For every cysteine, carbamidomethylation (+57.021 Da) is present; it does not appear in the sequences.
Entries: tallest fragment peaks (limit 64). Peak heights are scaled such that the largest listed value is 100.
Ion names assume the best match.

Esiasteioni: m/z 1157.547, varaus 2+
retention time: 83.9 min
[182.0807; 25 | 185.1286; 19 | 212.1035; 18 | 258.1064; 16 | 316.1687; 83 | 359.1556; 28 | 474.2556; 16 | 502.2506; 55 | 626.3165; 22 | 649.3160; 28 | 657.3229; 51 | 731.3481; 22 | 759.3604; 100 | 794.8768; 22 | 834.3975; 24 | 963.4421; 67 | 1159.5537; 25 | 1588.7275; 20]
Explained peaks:
m/z 182.0807: y1
m/z 316.1687: b3
m/z 502.2506: b4
m/z 649.3160: b5
m/z 834.3975: b8
m/z 963.4421: b9
m/z 1159.5537: b11
m/z 1588.7275: b16
m/z 474.2556: a4
m/z 185.1286: int. IA
m/z 258.1064: int. GAE
m/z 359.1556: int. TAEG
Proposed peptide: MIAWFGGAEPVTAEGAMALASAY (0.90)
Molecular formula: C105H156N24O31S2; Matched intensity: 63%; Backbone bonds with an ion: 8 of 22; Taxon: Caulobacter vibrioides; Precursor neutral mass: 2313.079 Da; Peptide ends: one end was not made by the enzyme

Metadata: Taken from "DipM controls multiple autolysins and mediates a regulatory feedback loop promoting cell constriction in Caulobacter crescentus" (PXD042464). Source species: Caulobacter vibrioides. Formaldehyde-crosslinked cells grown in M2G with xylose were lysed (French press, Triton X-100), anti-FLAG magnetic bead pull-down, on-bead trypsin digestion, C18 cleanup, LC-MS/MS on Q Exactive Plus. The sample: strain: NA1000 derivative; material: cells; extract: anti-FLAG co-immunoprecipitation after formaldehyde crosslinking. The sample was digested using trypsin. Instrument: Q Exactive Plus (fragmentation by HCD).